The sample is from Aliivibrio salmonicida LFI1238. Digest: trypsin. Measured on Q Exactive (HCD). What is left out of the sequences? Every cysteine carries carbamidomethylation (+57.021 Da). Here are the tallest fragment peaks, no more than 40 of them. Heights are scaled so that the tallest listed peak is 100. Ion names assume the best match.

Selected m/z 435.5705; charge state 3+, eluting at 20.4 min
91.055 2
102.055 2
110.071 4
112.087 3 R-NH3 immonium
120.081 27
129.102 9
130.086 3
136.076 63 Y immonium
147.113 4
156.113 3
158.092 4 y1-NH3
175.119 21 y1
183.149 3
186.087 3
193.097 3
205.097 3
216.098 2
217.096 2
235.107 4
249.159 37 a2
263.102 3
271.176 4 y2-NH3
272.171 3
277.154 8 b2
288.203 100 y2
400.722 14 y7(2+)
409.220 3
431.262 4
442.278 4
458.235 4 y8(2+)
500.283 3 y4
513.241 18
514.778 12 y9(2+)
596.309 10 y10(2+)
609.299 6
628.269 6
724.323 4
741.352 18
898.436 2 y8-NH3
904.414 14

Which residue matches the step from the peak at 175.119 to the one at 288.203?
They sit 113.084 apart, and that matches leucine or isoleucine (L/I) (residue mass 113.084).

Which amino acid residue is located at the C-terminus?
R, arginine.

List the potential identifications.
IYIDGSRPDIR [99%]

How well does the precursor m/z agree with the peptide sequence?
The calculated m/z comes out at 435.5701, for an error of +0.9 ppm.

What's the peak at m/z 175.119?
Ion: y1. m/z: 175.119. Corresponds to the last residue (R), charge 1+.

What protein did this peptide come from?
Phosphomethylpyrimidine synthase (thiC, B6EGV1), residues 30 to 40.

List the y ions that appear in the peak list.
y1, y2, y4, y7, y8, y9 and y10.